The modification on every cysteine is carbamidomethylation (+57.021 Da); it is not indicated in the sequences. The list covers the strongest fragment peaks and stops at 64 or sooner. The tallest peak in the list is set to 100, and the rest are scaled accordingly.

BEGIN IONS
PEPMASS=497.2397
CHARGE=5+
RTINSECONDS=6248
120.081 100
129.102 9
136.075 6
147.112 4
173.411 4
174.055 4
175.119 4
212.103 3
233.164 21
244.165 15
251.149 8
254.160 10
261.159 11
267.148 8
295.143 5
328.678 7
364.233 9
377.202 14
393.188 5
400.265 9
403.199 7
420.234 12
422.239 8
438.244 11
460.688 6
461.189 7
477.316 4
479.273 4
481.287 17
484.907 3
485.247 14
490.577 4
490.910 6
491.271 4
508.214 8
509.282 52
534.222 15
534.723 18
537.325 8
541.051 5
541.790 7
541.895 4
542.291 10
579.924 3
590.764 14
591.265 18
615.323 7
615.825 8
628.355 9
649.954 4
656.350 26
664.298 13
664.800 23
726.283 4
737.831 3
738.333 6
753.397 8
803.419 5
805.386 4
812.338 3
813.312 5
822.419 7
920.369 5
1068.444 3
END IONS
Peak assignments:
147.112 y_1
422.239 y_3
812.338 b_12 2+
541.895 b_12 3+
649.954 b_15 3+
129.102 y_1-H2O
534.222 b_8-H2O 2+
120.081 imm(F)
136.075 imm(Y)
534.723 b_8-H2O 2+ isotope
Putative IDs:
- FNHEQHEYYHTHIPNIFQK (0.60)
- something else (0.40)

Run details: The sample was prepared from Homo sapiens. Experimental condition: material: cells; extract: tryptic digest, VVA lectin enrichment (Tn glycopeptides). The proteins had been digested by trypsin. Instrument: Orbitrap Fusion, HCD.